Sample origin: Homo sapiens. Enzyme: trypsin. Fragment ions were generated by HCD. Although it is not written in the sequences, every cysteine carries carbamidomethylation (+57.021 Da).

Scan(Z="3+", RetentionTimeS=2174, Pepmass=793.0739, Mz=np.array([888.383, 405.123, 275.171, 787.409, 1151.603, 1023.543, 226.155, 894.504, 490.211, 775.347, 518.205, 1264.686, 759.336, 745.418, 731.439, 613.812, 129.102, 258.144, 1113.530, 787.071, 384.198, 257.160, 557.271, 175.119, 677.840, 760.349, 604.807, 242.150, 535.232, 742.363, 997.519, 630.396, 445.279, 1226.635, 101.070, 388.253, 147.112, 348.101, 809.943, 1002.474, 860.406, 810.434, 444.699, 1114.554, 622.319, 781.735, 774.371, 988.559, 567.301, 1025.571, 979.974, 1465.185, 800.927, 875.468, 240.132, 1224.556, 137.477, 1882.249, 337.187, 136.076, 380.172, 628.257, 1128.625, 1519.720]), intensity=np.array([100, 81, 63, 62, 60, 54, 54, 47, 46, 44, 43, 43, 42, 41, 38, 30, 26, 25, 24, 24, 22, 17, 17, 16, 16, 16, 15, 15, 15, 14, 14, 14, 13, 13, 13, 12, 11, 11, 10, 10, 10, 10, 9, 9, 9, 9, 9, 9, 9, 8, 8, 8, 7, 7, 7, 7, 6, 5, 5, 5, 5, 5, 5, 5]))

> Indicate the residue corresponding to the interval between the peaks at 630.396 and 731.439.
Gap: 101.043 | Match: threonine (T) | Residue mass: 101.048

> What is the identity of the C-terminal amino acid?
Arginine, symbol R.

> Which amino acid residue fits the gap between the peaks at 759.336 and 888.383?
The spacing comes out at 129.047. That corresponds to glutamate (E), residue mass 129.043.

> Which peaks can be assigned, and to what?
ion	m/z
y1+	175.119
y5+	630.396
y6+	731.439
y7+	894.504
y8+	1023.543
y9+	1151.603
y10+	1264.686
y12++	745.418
y13++	809.943
y16++	997.519
b3+	384.198
b6+	759.336
b6++	380.172
b7+	888.383
b7++	444.699
b9+	1113.530
b9++	557.271
b10++	613.812
b11++	677.840
b12++	742.363
y9-H2O++	567.301
y13-H2O++	800.927
b10-H2O++	604.807
b16-H2O++	979.974
parent-H2O+++	787.071
parent-NH3+++	787.409
internal-PK	226.155
internal-LQ	242.150
Q immonium	101.070
Y immonium	136.076

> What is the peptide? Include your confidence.
- (ac)-ANRPYDEPKLQEYTQTILR - firm

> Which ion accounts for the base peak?
The ion observed at m/z 888.383 is b7+. It represents the first 7 residues (ANRPYDE), charge 1+.